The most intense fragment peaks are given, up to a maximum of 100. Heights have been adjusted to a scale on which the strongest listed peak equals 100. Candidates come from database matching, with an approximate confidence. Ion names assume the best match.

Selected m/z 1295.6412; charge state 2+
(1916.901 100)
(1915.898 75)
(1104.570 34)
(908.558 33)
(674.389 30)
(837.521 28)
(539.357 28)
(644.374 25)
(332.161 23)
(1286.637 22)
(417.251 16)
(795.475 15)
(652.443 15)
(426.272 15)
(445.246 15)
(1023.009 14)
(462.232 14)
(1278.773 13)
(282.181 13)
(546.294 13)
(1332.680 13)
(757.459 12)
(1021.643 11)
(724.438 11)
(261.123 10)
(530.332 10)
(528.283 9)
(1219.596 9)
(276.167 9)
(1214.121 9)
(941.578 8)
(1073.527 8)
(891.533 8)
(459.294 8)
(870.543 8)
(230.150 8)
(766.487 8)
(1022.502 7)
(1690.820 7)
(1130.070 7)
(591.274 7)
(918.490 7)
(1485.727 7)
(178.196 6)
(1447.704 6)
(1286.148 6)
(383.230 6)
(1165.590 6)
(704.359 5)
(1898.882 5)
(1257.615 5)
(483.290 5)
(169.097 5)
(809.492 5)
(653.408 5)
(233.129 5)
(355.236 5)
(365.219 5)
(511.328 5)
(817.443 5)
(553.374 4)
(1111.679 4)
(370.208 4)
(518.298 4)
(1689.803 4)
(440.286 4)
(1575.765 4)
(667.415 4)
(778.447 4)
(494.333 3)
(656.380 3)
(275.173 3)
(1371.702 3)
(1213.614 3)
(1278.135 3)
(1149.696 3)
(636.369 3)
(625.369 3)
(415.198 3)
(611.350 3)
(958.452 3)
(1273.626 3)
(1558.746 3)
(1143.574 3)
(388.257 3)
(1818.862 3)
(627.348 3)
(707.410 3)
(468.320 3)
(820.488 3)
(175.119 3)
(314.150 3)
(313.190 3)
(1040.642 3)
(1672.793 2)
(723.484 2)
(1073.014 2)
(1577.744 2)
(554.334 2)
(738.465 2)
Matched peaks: {"y16+ M+1": 1916.901, "y16+": 1915.898, "y9+": 1104.570, "b6+": 674.389, "b3+": 332.161, "precursor-NH3++": 1286.637, "a4+": 417.251, "b4+": 445.246, "y17++ M+1": 1023.009, "y4+": 462.232, "PAL internal": 282.181, "b5+": 546.294, "y11+": 1332.680, "b2+": 261.123, "b5-H2O+": 528.283, "y10+": 1219.596, "y2+": 276.167, "y21++ M+1": 1214.121, "y17++": 1022.502, "y14+ M+1": 1690.820, "y5+": 591.274, "y8+": 918.490, "b13+": 1485.727, "y12+": 1447.704, "precursor-H2O++": 1286.148, "PALT internal": 383.230, "y6+": 704.359, "y16-NH3+": 1898.882, "b11+": 1257.615, "a2+": 233.129, "PALTK internal": 511.328, "y7+": 817.443, "a5+": 518.298, "y14+": 1689.803, "LTKP internal": 440.286, "y13+": 1575.765, "b6-H2O+": 656.380, "y21++": 1213.614, "IDW internal": 415.198, "y16++": 958.452, "y13-NH3+": 1558.746, "y15+": 1818.862, "y1+": 175.119, "b3-H2O+": 314.150, "y14-NH3+": 1672.793}
Peptide matches:
1) YPALTKPENQDIDWTLLEGETR via the M+1 peak [more likely than not, 80%]
2) YPALTKPEN[Deamidated]QDIDWTLLEGETR [less likely, 5%]
Deamidation and a 13C precursor both add about 1 Da.
Protein match: Plastin-3 (PLS3, P13797)
Position in protein: 377-398

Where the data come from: This sample is of Homo sapiens origin. Experimental condition: strain: HEK-293T; material: cells; genotype: Flag-CDK4 overexpression; treatment: anti-Flag immunoprecipitation; time: 48 h after transfection; extract: Flag M2-agarose pull-down, SDS-PAGE. The peptides come from proteins digested with trypsin. The spectra come from Orbitrap Fusion Lumos, and fragmentation was by HCD.